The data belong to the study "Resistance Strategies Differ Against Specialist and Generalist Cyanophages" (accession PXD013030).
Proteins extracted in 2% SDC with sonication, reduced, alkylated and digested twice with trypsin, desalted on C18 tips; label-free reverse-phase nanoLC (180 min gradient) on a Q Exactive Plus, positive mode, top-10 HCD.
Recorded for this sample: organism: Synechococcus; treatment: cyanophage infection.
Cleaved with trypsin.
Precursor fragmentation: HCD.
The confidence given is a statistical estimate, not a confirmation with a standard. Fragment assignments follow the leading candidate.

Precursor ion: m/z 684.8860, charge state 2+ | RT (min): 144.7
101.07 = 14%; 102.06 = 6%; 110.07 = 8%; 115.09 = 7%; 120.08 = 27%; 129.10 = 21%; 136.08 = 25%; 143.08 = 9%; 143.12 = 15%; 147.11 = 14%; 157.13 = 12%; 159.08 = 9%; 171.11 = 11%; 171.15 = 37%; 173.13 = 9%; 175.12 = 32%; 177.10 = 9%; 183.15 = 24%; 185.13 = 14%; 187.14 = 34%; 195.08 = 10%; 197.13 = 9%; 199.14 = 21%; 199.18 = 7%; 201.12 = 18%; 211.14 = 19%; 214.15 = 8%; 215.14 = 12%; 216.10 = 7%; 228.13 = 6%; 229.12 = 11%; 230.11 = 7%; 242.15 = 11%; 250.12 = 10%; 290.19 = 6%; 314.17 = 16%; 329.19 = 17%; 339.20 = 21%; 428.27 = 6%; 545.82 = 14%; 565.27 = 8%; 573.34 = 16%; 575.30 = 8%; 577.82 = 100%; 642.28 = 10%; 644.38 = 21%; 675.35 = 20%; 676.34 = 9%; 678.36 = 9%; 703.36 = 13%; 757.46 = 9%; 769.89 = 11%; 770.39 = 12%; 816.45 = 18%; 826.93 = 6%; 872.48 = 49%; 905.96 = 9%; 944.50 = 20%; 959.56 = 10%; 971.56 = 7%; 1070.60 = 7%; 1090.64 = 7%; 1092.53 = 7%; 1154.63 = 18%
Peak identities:
- imm(Q), 101.07
- y1, 175.12
- a2, 187.14
- b2-H2O, 197.13
- b2, 215.14
- y3, 329.19
- internal-PLQ, 339.20
- y4, 428.27
- y10-CH4SO^2, 545.82
- y5, 575.30
- y10^2, 577.82
- y6, 703.36
- y7, 816.45
- y8, 944.50
- y10-CH4SO, 1090.64
- y10, 1154.63
Top hit: TLPLQLQM(+15.99)VGPR, very strong, 99%
Modifications: oxidation on M8
Calculated mass: 1367.7595 Da
Mass error: -1.5 ppm
Matched intensity: 35%
Order taken from the database: T1-L2, P3-L4, G10-P11